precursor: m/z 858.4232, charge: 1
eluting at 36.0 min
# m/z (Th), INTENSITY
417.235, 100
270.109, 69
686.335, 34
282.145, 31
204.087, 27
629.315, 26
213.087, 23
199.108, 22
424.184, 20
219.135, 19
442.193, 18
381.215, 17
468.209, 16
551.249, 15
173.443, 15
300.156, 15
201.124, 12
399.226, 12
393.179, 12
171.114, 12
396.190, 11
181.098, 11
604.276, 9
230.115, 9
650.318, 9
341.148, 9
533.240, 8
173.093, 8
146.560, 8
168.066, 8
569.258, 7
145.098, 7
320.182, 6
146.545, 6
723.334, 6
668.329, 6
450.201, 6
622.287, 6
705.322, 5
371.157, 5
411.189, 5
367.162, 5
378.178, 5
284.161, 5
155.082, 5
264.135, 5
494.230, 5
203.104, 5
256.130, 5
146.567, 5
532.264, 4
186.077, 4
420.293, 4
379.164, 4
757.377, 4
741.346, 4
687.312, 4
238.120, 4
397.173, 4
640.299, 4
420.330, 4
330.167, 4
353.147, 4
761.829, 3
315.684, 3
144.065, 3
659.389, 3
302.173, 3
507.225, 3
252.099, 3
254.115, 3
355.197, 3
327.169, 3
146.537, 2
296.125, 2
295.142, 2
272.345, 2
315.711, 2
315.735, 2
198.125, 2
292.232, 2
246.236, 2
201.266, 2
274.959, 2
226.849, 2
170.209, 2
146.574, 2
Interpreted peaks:
* 145.098 = a_2
* 173.093 = b_2
* 201.124 = y_2-H2O
* 219.135 = y_2
* 230.115 = b_3
* 270.109 = int(GPD)
* 282.145 = int(PTT-H2O)
* 300.156 = int(PTT)
* 302.173 = y_3-H2O
* 320.182 = y_3
* 327.169 = b_4
* 341.148 = int(AGPD)
* 367.162 = int(GPDP)
* 399.226 = y_4-H2O
* 411.189 = int(PDPT)
* 417.235 = y_4
* 424.184 = b_5-H2O
* 442.193 = b_5
* 532.264 = y_5
* 622.287 = b_7-H2O
* 629.315 = y_6
* 640.299 = b_7
* 668.329 = y_7-H2O
* 686.335 = y_7
* 723.334 = b_8-H2O
* 741.346 = b_8
* 757.377 = y_8
Peptide: TAGPDPTTV [99%]
Modified residues: none | Calculated monoisotopic mass: 857.4131 Da | Error: +3.3 ppm | Intensity explained: 54% | Bond coverage: 8 of 8 | Protein: Disco-interacting protein 2 homolog A (DIP2A, Q14689) | Neutral mass: 857.416 Da | Order not fixed by the main ion series: none

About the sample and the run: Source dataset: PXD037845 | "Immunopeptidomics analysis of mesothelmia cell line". Organism of origin: Homo sapiens. The samples were not digested with a protease. Instrument for these spectra: Orbitrap Fusion.